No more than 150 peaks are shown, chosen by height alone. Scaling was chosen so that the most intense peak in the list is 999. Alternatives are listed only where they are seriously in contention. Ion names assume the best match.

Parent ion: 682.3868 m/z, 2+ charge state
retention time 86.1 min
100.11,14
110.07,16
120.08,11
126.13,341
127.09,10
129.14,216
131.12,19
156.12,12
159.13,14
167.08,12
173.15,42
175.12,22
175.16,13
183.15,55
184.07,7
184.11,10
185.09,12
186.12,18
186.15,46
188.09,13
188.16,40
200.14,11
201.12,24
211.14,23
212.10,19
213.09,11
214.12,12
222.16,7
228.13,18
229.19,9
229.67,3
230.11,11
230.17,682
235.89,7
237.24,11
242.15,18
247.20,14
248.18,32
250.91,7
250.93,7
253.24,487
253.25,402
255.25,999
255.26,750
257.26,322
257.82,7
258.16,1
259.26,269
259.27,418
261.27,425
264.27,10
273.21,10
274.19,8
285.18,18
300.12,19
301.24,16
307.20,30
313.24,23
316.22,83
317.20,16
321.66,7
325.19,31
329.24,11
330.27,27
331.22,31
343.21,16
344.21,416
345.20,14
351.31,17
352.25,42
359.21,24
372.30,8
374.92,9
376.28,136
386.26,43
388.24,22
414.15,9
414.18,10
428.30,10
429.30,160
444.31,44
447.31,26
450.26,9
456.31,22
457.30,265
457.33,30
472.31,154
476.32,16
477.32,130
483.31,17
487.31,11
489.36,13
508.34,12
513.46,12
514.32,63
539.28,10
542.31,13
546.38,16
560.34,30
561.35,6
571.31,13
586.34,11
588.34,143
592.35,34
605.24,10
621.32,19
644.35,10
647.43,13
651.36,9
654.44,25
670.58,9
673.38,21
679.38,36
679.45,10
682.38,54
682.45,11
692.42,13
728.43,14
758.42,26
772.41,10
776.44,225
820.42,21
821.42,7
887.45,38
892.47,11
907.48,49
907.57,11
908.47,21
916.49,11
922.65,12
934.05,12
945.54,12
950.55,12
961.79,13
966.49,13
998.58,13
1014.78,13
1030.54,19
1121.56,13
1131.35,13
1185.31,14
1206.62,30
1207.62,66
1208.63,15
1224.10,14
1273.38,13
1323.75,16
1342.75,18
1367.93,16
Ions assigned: y1 = 376.28 | y2 = 477.32 | y3 = 592.35 | y4 = 679.38 | y5 = 776.44 | y6 = 907.48 | b1 = 344.21 | b2 = 457.30 | b3 = 588.34 | b6 = 887.45 | y5-H2O = 758.42 | b3-NH3 = 571.31 | a1 = 316.22 | a2 = 429.30 | a3 = 560.34 | precursor-H2O++ = 673.38 | precursor++ = 682.38 | int(PSD) = 300.12 | tag ion = 230.17 | tag reporter = 126.13 | tag reporter = 129.14 | a3 13C = 561.35
Interpretation: [+229.1629]-NIMPSDTK[+229.1629]
Reliability: very high
Calculated mass: 1362.7583 Da
Mass error: +0.6 ppm
Intensity explained: 33%
Bonds covered: 7 of 7
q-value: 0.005
Precursor neutral mass: 1362.759 Da
Residues whose order the peaks leave open: none

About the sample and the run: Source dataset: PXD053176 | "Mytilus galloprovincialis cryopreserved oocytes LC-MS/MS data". Organism of origin: Mytilus galloprovincialis. Recorded for this sample: material: oocytes; multiplexed conditions: seawater control, DMSO 1.5 M, ethylene glycol 1.5 M, each cryoprotectant with flash freezing or monitored slow freezing; fraction: 4. Proteolysis: trypsin. The spectra were recorded on LTQ Orbitrap Elite.